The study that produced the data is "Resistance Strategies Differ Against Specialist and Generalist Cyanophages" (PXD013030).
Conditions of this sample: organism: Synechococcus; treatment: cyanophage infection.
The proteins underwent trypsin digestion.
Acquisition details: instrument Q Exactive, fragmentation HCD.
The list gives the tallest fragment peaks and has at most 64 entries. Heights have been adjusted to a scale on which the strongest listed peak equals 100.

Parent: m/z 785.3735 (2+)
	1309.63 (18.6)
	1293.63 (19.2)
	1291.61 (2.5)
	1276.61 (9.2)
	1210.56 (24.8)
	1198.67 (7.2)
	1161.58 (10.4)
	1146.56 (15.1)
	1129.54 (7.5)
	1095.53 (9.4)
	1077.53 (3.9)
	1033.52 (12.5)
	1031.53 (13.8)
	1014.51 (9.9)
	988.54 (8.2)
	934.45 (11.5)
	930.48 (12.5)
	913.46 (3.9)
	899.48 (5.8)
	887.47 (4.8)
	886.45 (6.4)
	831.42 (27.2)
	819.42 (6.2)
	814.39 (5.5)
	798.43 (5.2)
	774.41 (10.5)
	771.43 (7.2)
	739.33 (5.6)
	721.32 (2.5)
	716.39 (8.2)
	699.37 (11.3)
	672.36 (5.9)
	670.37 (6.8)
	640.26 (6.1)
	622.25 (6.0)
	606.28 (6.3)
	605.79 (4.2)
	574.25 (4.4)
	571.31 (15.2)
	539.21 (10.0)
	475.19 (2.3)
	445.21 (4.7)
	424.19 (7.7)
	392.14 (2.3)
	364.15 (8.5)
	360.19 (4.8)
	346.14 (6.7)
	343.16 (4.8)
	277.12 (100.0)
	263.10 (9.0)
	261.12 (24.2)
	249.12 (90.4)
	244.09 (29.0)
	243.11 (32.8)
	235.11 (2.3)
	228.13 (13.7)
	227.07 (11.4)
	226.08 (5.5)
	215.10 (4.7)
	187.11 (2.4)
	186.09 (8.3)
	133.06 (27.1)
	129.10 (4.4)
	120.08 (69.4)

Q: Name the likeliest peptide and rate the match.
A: FEFDTVDKLDVQN
Conf.: near certain, 99%

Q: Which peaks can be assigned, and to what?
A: 133.06 y(1) | 261.12 y(2) | 360.19 y(3) | 716.39 y(6) | 831.42 y(7) | 930.48 y(8) | 1031.53 y(9) | 1146.56 y(10) | 1293.63 y(11) | 277.12 b(2) | 424.19 b(3) | 539.21 b(4) | 640.26 b(5) | 739.33 b(6) | 1095.53 b(9) | 1210.56 b(10) | 605.79 b(10)(2+) | 1309.63 b(11) | 243.11 y(2)-18 | 244.09 y(2)-17 | 343.16 y(3)-17 | 699.37 y(6)-17 | 814.39 y(7)-17 | 913.46 y(8)-17 | 1014.51 y(9)-17 | 1129.54 y(10)-17 | 1276.61 y(11)-17 | 622.25 b(5)-18 | 721.32 b(6)-18 | 1077.53 b(9)-18 | 1291.61 b(11)-18 | 249.12 a(2) | 187.11 int(VD-28) | 215.10 int(VD) | 228.13 int(VQ) | 235.11 int(FD-28) | 263.10 int(FD) | 346.14 int(FDT-18) | 364.15 int(FDT) | 392.14 int(EFD) | 120.08 F immonium

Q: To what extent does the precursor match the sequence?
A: From the calculated m/z, 785.3752, an error of -2.2 ppm follows.

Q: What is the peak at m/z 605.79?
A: The signal at m/z 605.79 corresponds to b(10)(2+), namely the first 10 residues (FEFDTVDKLD), charge 2+.

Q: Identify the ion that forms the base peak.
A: The peak at m/z 277.12 is assigned to b(2), which represents the first 2 residues (FE), charge 1+.